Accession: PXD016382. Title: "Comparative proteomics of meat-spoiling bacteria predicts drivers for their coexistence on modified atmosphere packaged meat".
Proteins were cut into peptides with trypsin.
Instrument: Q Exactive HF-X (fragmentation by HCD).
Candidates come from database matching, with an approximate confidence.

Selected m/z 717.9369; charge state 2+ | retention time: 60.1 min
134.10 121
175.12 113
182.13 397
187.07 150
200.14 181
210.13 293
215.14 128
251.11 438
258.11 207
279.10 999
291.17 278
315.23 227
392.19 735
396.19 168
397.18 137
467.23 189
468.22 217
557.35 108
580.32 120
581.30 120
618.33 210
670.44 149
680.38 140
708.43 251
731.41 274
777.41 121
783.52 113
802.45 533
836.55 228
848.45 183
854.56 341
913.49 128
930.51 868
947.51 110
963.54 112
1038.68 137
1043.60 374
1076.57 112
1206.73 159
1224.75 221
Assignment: [-17.0265]-QVGEAIAILALTPR (prob. 90%)
Modified residues: cyclisation to pyroglutamate on the N-terminus | Formula: C65H111N17O19 | Calculated mass: 1433.8242 Da | Intensity explained: 27% | Backbone bonds with an ion: 8 of 13 | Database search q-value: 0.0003 | Species: Brochothrix thermosphacta | Observed mass: 1433.859 Da
Explained peaks: y(1) 175.12, b(3)-NH3 251.11, int(GEA) 258.11, b(4) 397.18, b(5) 468.22, y(5) 557.35, b(6) 581.30, y(6) 670.44, y(7) 783.52, y(8)-H2O 836.55, y(8) 854.56, y(10) 1038.68, y(12)-H2O 1206.73, y(12) 1224.75
Probably co-isolated: DYLIQALNEVTR (2+, m/z 717.89): b(2) 279.10, b(3) 392.19, y(5) 618.33, y(6) 731.41, y(7) 802.45, y(8) 930.51, y(9) 1043.60